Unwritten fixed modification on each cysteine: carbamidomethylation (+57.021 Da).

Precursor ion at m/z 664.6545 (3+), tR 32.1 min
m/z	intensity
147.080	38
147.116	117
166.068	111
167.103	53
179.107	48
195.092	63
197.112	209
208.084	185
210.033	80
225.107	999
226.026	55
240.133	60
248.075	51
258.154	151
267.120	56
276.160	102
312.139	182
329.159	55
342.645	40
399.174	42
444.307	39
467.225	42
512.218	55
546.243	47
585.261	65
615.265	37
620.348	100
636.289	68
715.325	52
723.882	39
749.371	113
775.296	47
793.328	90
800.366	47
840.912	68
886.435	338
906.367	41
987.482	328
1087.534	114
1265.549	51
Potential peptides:
1) SHSSFSCLVTHEGSTVEK - very strong, 99%
Mods: only the fixed ones; Chemical formula: C83H130N24O31S; Theoretical neutral mass: 1990.9055 Da; Share of listed intensity explained: 73%; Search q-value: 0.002; Observed mass: 1990.942 Da; Order taken from the database: S1-H2, S6-C7, S14-V16
Peak annotations:
147.080	38	unassigned
147.116	117	y1
166.068	111	unassigned
167.103	53	unassigned
179.107	48	y3-H2O++
195.092	63	unassigned
197.112	209	a2
208.084	185	unassigned
210.033	80	unassigned
225.107	999	b2
226.026	55	unassigned
240.133	60	unassigned
248.075	51	internal SC
258.154	151	y2-H2O
267.120	56	unassigned
276.160	102	y2
312.139	182	b3
329.159	55	unassigned
342.645	40	unassigned
399.174	42	b4
444.307	39	unassigned
467.225	42	unassigned
512.218	55	unassigned
546.243	47	b5
585.261	65	unassigned
615.265	37	b6-H2O
620.348	100	y6
636.289	68	unassigned
715.325	52	b13++
723.882	39	y13++
749.371	113	y7
775.296	47	b7-H2O
793.328	90	b7
800.366	47	b15-H2O++
840.912	68	y15++
886.435	338	y8
906.367	41	b8
987.482	328	y9
1087.534	114	unassigned
1265.549	51	unassigned

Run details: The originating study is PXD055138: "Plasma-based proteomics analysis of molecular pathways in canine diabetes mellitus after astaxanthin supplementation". Sample: Canis lupus familiaris. Experimental condition: material: blood plasma (pooled within group); health: diabetes mellitus; time: day 0; method: nano-LC C18, positive mode, Q-TOF compact, label-free. Protease used: trypsin.